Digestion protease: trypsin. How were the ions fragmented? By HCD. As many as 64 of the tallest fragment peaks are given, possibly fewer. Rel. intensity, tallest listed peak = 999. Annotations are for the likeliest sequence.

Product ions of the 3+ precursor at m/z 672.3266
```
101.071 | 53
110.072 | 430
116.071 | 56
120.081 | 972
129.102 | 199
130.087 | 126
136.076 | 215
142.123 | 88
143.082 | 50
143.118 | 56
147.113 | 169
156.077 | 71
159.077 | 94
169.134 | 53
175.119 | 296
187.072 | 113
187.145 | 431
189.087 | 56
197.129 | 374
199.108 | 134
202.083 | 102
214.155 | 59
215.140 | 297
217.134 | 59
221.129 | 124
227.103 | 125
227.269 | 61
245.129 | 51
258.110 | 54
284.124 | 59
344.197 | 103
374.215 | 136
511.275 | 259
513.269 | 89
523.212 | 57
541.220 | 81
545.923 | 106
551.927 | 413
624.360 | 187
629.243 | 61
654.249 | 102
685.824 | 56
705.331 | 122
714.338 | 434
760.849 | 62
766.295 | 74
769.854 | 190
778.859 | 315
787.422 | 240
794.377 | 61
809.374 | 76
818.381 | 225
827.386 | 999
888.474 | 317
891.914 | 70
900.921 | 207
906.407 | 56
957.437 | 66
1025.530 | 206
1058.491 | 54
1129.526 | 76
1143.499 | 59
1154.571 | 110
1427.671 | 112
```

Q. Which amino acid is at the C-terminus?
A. R = arginine.

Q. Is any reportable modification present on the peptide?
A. No.

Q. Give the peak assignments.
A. y1 +R 175.119, y3 +AQ 374.215, y4 +H 511.275, y5 +L 624.360, y6 +Y 787.422, y7 +T 888.474, y8 +H 1025.530, y8++ 513.269, y9 +E 1154.571, y11++ +SE 685.824, y12 +G 1427.671, y12++ 714.338, y13++ +E 778.859, y14++ +P 827.386, y14+++ 551.927, y15++ +F 900.921, b2 +IT 215.140, y12-H2O++ 705.331, y13-H2O++ 769.854, y14-H2O++ 818.381, y15-H2O++ 891.914, b2-H2O 197.129, b3-H2O 344.197, a2 187.145, internal-EG-CO 159.077, internal-EG 187.072, internal-PE-CO 199.108, internal-FP-CO 217.134, internal-PE 227.103, internal-FP 245.129, internal-PEG 284.124, internal-PEGSEE 629.243, Imm-Q 101.071, Imm-H 110.072, Imm-F 120.081, Imm-Y 136.076

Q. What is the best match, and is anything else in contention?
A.
1. ITFPEGSEEHTYLHAQR | 0.99